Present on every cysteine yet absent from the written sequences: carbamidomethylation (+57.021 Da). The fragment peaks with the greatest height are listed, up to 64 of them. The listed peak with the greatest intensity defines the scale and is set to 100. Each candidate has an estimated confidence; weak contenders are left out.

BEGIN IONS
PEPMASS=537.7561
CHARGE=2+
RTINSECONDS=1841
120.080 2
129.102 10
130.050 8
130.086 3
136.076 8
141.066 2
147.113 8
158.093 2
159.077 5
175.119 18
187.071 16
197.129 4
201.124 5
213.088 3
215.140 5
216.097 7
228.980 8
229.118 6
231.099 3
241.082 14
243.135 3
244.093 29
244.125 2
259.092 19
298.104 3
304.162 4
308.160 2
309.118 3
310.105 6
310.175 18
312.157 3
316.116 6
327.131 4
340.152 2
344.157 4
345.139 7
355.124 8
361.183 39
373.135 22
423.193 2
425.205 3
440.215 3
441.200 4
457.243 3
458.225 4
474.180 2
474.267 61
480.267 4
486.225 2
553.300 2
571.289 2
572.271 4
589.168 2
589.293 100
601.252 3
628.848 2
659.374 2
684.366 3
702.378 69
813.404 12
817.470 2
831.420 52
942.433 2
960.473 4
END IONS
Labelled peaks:
y1-NH3: 158.093
GE-CO internal: 159.077
y1: 175.119
GE internal: 187.071
ID-CO internal: 201.124
EI-CO internal: 215.140
a3: 216.097
ID internal: 229.118
EE-CO internal: 231.099
EE-H2O internal: 241.082
EI internal: 243.135
b3: 244.093
EE internal: 259.092
GEE-H2O internal: 298.104
y2: 304.162
GEE internal: 316.116
y3-NH3: 344.157
a4: 345.139
b4-H2O: 355.124
y3: 361.183
b4: 373.135
y4-NH3: 457.243
y4: 474.267
y5-H2O: 571.289
y5-NH3: 572.271
y5: 589.293
b6: 601.252
y6-H2O: 684.366
y6: 702.378
y7-H2O: 813.404
y7: 831.420
First choice: GGEEIDLGER
Match confidence: very strong
Competing matches: none in contention
Modifications: none | Molecular formula: C43H71N13O19 | Matched intensity: 79% | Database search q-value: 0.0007 | Precursor neutral mass: 1073.498 Da | Residues whose order the peaks leave open: G1-E3

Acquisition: Sample details: organism: Metallosphaera javensis and Candidatus Micrarchaeota ARM-1; material: whole cells; treatment: co-culture with symbiont ARM-1. Proteins were proteolysed with trypsin. Instrument: Orbitrap Exploris 480, HCD.